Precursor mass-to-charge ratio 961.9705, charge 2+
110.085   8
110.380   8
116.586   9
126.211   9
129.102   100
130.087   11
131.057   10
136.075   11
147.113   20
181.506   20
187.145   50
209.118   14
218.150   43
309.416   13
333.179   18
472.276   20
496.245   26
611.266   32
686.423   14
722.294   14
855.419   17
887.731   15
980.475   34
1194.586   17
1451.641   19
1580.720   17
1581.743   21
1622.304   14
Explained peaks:
129.102: y(1)-H2O
130.087: y(1)-NH3
136.075: Y immonium
147.113: y(1)
187.145: a(2)
218.150: y(2)
333.179: y(3)
472.276: b(4)
496.245: y(4)
611.266: y(5)
722.294: y(6)-NH3
980.475: y(8)
1194.586: y(10)
1451.641: y(12)
1580.720: y(13)
Proposed peptide: TLKEEQDVLQQDYDAK
ID confidence: 99%
Chemical formula: C82H131N21O32; Calculated mass: 1921.9269 Da; Error: -0.2 ppm; Intensity explained: 71%; Cleavages seen: 9 of 15; Precursor neutral mass: 1921.926 Da; Residues whose order the peaks leave open: T1-K3, E5-Q6, D7-V8, L9-Q11

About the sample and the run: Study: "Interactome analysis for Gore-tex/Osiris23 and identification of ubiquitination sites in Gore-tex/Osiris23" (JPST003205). The sample was taken from Drosophila melanogaster. Sample details: strain: Schneider 2 (S2) cells; material: cultured cells; medium: Sf-900II serum-free medium. enzyme=trypsin.